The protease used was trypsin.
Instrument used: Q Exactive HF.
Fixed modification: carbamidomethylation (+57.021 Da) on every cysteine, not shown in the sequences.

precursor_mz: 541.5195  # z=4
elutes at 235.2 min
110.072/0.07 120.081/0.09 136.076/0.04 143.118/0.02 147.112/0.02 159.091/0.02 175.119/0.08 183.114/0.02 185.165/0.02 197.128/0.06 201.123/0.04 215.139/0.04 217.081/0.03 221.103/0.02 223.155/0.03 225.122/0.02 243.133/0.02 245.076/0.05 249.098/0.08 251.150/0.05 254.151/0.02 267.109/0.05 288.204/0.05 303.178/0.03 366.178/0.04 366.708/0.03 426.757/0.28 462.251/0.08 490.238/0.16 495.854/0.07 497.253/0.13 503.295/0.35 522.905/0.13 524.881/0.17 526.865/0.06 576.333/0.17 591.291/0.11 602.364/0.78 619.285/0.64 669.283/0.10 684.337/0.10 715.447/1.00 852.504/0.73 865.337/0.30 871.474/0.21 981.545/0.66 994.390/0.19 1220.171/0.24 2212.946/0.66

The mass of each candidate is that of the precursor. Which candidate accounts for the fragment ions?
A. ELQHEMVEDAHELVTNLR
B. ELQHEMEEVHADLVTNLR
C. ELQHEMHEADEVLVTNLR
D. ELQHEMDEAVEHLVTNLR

Answer: D

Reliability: confident, 99%
Peak labels: 715.447 [y_6]; 602.364 [y_5]; 852.504 [y_7]; 981.545 [y_8]; 619.285 [b_5-H2O]; 503.295 [y_4]; 426.757 [y_7(2+)]; 994.390 [b_8-H2O]; 576.333 [y_10(2+)]; 490.238 [b_4-H2O]; 249.098 [internal-HE-H2O]; 175.119 [y_1]; 110.072 [imm. H]; 267.109 [internal-HE]; 245.076 [internal-DE]; 251.150 [internal-HL]; 288.204 [y_2]; 215.139 [a_2]; 366.178 [internal-VEH]; 201.123 [internal-VT]; 223.155 [internal-HL-CO]; 217.081 [internal-DE-CO]; 243.133 [b_2]; 183.114 [internal-VT-H2O]; 225.122 [b_2-H2O]